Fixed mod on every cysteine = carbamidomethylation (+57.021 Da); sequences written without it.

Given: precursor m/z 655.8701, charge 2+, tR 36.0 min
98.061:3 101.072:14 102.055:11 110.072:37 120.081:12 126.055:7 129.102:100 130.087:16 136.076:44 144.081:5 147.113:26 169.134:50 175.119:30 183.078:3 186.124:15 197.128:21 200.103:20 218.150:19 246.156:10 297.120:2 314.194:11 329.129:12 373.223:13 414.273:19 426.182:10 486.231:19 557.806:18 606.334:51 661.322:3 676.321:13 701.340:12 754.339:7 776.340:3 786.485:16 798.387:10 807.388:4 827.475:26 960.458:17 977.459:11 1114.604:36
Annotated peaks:
ion	m/z
y1	147.113
y2	218.150
y4	414.273
y7	786.485
y10	1114.604
y10++	557.806
y11++	606.334
b2	197.128
y1-H2O	129.102
y1-NH3	130.087
a2	169.134
internal PAC	329.129
internal PFK	373.223
internal PPAC	426.182
internal PACPFK	701.340
imm(F)	120.081
Rank 1: VPPACPFKPVAK - 99%
PTMs: only the fixed ones | Bonds covered: 6 of 11 | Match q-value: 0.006 | Order not shown by the fragments: P3-C5, P6-K8, P9-V10

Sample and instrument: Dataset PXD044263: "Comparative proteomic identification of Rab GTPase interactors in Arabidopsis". Taxonomy: Arabidopsis thaliana. Sample details: strain: Col-0; material: roots; treatment: naphthyl acetic acid; dose: 5 µM; time: 3 days after treatment (17 days growth); medium: 0.3x Murashige and Skoog, 1% sucrose, liquid; extract: anti-GFP co-immunoprecipitation of crosslinked microsomes. The digestion used trypsin. Mass spectrometer used: Q Exactive.